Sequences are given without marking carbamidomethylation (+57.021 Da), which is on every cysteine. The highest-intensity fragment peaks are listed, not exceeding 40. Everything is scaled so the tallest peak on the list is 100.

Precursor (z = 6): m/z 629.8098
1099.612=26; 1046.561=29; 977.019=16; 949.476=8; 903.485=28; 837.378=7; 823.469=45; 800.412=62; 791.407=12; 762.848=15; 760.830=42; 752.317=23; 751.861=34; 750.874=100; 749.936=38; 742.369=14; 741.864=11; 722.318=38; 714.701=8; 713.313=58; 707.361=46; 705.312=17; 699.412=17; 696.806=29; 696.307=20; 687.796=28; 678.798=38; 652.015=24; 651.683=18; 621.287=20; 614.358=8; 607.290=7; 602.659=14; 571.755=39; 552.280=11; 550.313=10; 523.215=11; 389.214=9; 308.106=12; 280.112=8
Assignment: EGSSHNWQHITDQIGMFCFTGLKPEQVERLTK
Probability correct: 90%
Mods: only the fixed ones
Precursor error: +1.6 ppm
Intensity explained: 38%
Bond coverage: 9 of 31
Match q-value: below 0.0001
Protein: Aspartate aminotransferase, mitochondrial (Got2, P05202)
Taxon: Mus musculus
Measured neutral mass: 3772.815 Da
Residues the ladder does not order: E1-D12, I14-M16, G21-L22, P24-K32
Fragment matches: 523.215 b9-H2O²⁺, 550.313 y9²⁺, 602.659 y15³⁺, 614.358 y10²⁺, 651.683 y16³⁺, 652.015 y16³⁺ 13C, 687.796 b12-H2O²⁺, 696.806 b12²⁺, 699.412 y12²⁺, 749.936 y13²⁺, 752.317 b13-NH3²⁺, 760.830 b13²⁺, 823.469 y14²⁺, 837.378 b15-NH3²⁺, 903.485 y15²⁺, 977.019 y16²⁺, 1099.612 y9

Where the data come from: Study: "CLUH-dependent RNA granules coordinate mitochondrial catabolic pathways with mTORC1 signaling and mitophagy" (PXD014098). Biological source: Mus musculus. Sample details: material: primary hepatocytes; genotype: liver-specific Cluh knockout. The peptides come from proteins digested with trypsin. Tandem mass spectra were obtained on Q Exactive by means of HCD fragmentation.